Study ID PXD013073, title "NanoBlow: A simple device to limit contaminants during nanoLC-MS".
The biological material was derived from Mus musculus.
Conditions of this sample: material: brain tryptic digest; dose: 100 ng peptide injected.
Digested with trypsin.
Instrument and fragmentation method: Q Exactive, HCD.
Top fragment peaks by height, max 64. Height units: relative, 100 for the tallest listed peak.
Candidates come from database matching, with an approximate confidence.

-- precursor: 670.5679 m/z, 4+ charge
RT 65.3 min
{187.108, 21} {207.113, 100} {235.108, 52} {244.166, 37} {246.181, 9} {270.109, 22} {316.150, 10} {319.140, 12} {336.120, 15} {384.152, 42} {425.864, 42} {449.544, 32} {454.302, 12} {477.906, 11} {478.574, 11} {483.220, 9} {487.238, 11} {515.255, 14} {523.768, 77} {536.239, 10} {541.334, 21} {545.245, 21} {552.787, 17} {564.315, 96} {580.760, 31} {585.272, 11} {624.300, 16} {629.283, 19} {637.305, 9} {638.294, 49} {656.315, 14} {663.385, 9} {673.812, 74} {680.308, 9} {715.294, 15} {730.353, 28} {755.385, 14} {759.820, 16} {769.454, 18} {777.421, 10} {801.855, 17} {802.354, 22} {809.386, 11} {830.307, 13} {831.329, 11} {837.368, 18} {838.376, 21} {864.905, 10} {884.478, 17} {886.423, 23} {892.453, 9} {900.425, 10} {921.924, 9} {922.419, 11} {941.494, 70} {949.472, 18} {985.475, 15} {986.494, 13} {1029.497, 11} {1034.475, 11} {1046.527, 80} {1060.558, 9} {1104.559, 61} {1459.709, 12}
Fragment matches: y5 585.27, y6 +A 656.32, y7 +V 755.39, y8 +M 886.42, y9 +V 985.48, y12^2 +DC[Carbamidomethyl]V 680.31, y15^2 +GGE 801.86, y16^2 +A 837.37, y6-18 638.29, y15^2 M+1 802.35
Top hit: EKQPDNFFAGGEDC[Carbamidomethyl]VVMVAHESGR
Confidence: 0.90
Mods: carbamidomethylation on C14; Molecular formula: C113H171N33O39S2; Calculated monoisotopic mass: 2678.1853 Da; Share of listed intensity explained: 12%; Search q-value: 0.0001; Protein: Neurocan core protein (Ncan, P55066); Location: 1123-1146; Protein's organism: Mus musculus; Precursor neutral mass: 2678.242 Da; Order not fixed by the main ion series: E1-F8, G10-E12, D13-V15, H20-R24